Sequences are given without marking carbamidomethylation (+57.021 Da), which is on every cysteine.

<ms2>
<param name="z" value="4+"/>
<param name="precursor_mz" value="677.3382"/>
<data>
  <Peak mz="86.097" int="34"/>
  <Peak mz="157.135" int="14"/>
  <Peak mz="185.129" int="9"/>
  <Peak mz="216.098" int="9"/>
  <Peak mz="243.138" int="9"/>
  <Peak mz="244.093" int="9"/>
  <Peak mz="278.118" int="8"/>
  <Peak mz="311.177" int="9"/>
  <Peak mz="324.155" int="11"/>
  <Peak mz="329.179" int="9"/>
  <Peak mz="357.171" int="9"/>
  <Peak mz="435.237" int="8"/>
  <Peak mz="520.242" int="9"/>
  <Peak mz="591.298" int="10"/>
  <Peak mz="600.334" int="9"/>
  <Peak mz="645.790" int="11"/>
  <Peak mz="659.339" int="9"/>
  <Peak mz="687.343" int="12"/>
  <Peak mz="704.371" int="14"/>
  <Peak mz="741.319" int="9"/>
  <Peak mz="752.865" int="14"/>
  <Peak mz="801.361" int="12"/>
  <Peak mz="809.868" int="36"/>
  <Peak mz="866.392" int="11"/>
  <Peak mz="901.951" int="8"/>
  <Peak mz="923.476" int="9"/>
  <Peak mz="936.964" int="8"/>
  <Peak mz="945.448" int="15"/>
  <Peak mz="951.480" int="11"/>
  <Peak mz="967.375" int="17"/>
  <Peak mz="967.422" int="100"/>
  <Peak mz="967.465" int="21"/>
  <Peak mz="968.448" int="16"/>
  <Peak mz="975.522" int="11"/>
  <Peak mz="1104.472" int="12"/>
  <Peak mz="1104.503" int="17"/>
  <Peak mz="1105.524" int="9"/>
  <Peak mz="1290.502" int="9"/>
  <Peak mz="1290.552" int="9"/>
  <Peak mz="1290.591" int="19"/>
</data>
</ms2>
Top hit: AILENYISALNTLWHPECFVCR
Confidence in the match: fairly confident
Modifications: only the fixed ones
Chemical formula: C122H184N32O34S2
Monoisotopic mass: 2705.3094 Da
Backbone bonds with an ion: 9 of 21
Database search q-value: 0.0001
Protein: Paxillin (PXN, P49023)
Species: Homo sapiens
Marked peaks: 86.097: imm. L/I, 157.135: a2, 185.129: b2, 216.098: internal-NT, 244.093: internal-EN, 520.242: internal-LENY, 645.790: y9^2, 687.343: b6-NH3, 704.371: b6, 741.319: y5, 801.361: y12-NH3^2, 809.868: y12^2, 866.392: y13^2, 945.448: y15^2, 967.422: y7, 975.522: b9, 1104.472: y8, 1290.552: y9

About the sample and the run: Species: Homo sapiens. Proteins were cut into peptides with trypsin. Instrument of acquisition: TripleTOF 5600.